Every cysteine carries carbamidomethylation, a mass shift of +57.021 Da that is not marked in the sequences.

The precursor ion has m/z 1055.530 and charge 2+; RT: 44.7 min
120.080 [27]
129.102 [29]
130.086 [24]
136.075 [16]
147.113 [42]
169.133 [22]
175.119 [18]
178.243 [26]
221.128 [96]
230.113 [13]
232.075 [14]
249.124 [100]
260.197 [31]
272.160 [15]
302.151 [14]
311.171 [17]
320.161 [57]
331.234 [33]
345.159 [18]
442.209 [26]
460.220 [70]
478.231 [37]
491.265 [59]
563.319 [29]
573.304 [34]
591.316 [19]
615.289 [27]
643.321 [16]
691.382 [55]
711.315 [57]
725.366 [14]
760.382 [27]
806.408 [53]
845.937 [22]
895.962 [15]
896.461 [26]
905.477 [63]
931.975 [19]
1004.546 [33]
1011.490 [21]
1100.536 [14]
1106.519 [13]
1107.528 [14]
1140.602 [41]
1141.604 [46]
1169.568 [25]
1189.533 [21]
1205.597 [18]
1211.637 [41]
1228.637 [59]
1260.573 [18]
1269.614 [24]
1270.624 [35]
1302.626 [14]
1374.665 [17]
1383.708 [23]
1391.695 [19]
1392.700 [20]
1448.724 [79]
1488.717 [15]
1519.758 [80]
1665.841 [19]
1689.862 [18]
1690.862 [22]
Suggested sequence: no reliable match
Observed mass: 2109.045 Da

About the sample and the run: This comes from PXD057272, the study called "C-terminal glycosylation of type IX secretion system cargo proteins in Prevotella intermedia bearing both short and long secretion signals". The sample material stems from Prevotella intermedia ATCC 25611 = DSM 20706. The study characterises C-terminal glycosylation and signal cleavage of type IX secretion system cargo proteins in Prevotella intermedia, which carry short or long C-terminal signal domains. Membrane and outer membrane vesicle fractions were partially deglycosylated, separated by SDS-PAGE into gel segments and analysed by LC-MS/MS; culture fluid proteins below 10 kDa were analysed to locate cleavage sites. The sample: strain: ATCC 25611; medium: brain-heart infusion and tryptic soy broth with hemin, vitamin K and cysteine; time: 24 h growth. Enzyme used for proteolysis: trypsin. Source instrument: Orbitrap Fusion Lumos.